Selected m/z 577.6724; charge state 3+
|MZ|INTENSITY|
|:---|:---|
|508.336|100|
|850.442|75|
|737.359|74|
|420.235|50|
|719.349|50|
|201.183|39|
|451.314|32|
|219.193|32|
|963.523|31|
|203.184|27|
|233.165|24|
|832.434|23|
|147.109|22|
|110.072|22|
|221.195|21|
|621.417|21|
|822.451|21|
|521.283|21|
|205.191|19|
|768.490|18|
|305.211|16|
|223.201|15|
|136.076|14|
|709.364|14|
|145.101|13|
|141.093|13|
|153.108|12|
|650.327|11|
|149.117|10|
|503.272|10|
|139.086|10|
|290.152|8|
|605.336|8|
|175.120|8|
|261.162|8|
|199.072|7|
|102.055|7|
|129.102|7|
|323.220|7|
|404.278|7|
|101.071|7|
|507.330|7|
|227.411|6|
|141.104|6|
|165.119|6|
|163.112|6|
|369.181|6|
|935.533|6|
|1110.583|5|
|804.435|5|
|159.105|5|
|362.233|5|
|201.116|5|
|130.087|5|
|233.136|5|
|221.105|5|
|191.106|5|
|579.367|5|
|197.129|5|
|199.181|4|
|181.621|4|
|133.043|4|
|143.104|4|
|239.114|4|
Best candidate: [+304.2054]-DTQ[+0.9840]SIIFLGK[+304.2054] (prob. 99%)
Modified residues: an iTRAQ 8-plex tag on the N-terminus, deamidation on Q3 and an iTRAQ 8-plex tag on K10
Molecular formula: C65[13C]14H131N17[15N]2O23
Precursor mass error: -7.0 ppm
Explained intensity: 53%
Cleavages seen: 9 of 9
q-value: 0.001
Neutral mass: 1729.995 Da
Order not shown by the fragments: none
What each peak is: tag ion (305.21), b1 (420.24), y1 (451.31), b2-H2O (503.27), y2 (508.34), b2 (521.28), y3 (621.42), b3 (650.33), a4 (709.36), b4-H2O (719.35), b4 (737.36), y4 (768.49), b5-H2O (832.43), b5 (850.44), a6 (935.53), b6 (963.52), b7 (1110.58)

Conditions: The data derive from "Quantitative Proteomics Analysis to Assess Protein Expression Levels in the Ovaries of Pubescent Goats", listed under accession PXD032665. The sample was obtained from Capra hircus. Sample details: strain: Anhui white goat; material: ovary; itraq mix: prepubertal and pubertal ovaries. Protease for the digest: trypsin. MS used: Q Exactive HF.